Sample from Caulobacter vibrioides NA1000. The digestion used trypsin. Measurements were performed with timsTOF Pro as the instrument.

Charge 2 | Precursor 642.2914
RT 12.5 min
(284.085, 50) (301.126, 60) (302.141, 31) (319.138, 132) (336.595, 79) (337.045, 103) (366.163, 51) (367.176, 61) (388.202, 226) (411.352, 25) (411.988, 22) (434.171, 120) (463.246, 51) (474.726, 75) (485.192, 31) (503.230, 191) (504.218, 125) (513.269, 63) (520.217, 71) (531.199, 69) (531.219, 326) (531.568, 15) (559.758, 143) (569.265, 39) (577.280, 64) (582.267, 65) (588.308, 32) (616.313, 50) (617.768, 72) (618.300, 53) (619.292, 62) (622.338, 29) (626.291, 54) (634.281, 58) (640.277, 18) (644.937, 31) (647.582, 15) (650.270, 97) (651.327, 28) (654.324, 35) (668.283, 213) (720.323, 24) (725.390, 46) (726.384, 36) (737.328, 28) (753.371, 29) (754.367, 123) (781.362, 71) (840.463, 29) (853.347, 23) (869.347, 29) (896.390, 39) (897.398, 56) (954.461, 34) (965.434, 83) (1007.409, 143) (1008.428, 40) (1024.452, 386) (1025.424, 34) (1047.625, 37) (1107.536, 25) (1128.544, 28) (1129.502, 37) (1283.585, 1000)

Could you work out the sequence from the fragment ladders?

Precursor m/z 642.2914, charge 2+, neutral mass 1282.568 Da.

y series read C-terminus first; origin at water plus a proton (19.018):
y2 319.138: +300.120 = maybe H + Y, or N + W; order not shown
y3 434.171: +115.033 = D
y4 531.219: +97.048 = P
y5 668.283: +137.064 = H
y6 781.362: +113.079 = L/I
y7 896.390: +115.028 = D
y8 1024.452: +128.062 = Q
Beyond the last y ion, up to the whole peptide (MH+): 259.12 = maybe K + M; order not shown

Series: b; read from: N-terminus; start: a proton (1.007):
b(n) 388.202: +387.195 = an open gap
b(n) 503.230: +115.028 = D
b(n) 616.313: +113.083 = L/I
b(n) 753.371: +137.058 = H

Reading, N- to C-terminus: [259.12 Da]QDLHPD[300.120 Da] (unresolved stretches are given as masses). I and L are not distinguished.

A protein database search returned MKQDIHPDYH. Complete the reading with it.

MK accounts for the 259.12 gap (calc. 259.135).
YH accounts for the 300.120 gap (calc. 300.122).
Total: 1282.576 Da calculated, 1282.568 Da from the precursor.

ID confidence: almost certain, 99%
Peak annotations:
* 1283.585 = precursor
* 1024.452 = y(8)
* 531.219 = y(4)
* 388.202 = b(3)
* 668.283 = y(5)
* 503.230 = b(4)
* 1007.409 = y(8)-NH3
* 319.138 = y(2)
* 504.218 = y(8)-NH3 2+
* 434.171 = y(3)
* 650.270 = y(5)-H2O
* 781.362 = y(6)
* 616.313 = b(5)
* 896.390 = y(7)
* 753.371 = b(6)